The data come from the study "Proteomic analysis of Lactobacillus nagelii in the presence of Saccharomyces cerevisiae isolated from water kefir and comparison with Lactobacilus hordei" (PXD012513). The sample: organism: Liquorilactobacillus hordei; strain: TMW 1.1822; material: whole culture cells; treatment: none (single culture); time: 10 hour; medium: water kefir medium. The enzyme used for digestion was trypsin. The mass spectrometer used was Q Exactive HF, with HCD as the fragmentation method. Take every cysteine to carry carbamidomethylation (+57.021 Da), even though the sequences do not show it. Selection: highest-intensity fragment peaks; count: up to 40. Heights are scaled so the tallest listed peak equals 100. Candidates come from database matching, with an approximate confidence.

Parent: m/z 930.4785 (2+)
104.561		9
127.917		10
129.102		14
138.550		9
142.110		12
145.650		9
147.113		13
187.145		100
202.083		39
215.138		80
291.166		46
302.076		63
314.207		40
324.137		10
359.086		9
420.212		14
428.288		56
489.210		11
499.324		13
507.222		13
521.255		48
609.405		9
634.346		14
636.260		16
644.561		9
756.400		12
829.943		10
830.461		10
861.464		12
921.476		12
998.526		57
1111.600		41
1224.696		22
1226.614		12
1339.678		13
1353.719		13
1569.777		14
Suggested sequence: SNFSAEILHQVITEGSK [almost certain]
Modified residues: none
Elemental formula: C81H130N22O28
Monoisotopic mass: 1858.9425 Da
Share of listed intensity explained: 75%
Cleavages seen: 12 of 16
From protein: Arginine--tRNA ligase (argS, A0A3S6QN44)
Precursor neutral mass: 1858.942 Da
Stretches of unproven order: S1-N2, S4-A5, Q10-V11, G15-S16
Ions assigned:
187.15 → int(IT-CO)
215.14 → int(IT)
998.53 → y9
521.26 → y5
291.17 → y3
1111.60 → y10
314.21 → int(VIT)
202.08 → b2
1224.70 → y11
636.26 → b6
129.10 → y1-H2O
634.35 → y6
1569.78 → b14
420.21 → y4
507.22 → b5
1353.72 → y12
147.11 → y1
1339.68 → b12
921.48 → p-H2O++
1226.61 → b11
861.46 → y8
756.40 → y14++
489.21 → b5-H2O
829.94 → y15++